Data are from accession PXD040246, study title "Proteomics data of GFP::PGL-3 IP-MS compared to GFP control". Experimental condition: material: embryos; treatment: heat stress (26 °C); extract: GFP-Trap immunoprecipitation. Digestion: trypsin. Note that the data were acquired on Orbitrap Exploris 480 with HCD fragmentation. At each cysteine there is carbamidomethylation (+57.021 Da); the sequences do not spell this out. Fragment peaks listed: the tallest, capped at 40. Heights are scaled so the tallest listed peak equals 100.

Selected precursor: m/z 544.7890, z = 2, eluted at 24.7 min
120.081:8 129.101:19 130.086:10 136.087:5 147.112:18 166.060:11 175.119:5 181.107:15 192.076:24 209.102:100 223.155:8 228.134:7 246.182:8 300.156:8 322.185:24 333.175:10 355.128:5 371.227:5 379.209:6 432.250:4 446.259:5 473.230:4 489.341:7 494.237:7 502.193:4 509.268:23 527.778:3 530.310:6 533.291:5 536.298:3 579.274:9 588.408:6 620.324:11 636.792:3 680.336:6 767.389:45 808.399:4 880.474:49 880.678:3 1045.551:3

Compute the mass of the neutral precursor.
1087.563 Da, found by subtracting 1.00728 from the m/z and multiplying the difference by 2.

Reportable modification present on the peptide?
No, there is none to report.

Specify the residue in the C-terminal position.
Lysine, symbol K.

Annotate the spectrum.
| m/z | ion |
|---|---|
| 147.112 | y1 +K |
| 333.175 | y3 +GE |
| 446.259 | y4 +L |
| 533.291 | y5 +S |
| 620.324 | y6 +S |
| 767.389 | y7 +F |
| 880.474 | y8 +I |
| 509.268 | y9^2+ +H |
| 209.102 | b2 +AH |
| 322.185 | b3 +I |
| 129.101 | y1-18 |
| 130.086 | y1-17 |
| 181.107 | a2 |
| 300.156 | internal LGE |
| 120.081 | imm F |

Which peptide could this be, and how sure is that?
  AHIFSSLGEK, probability 99%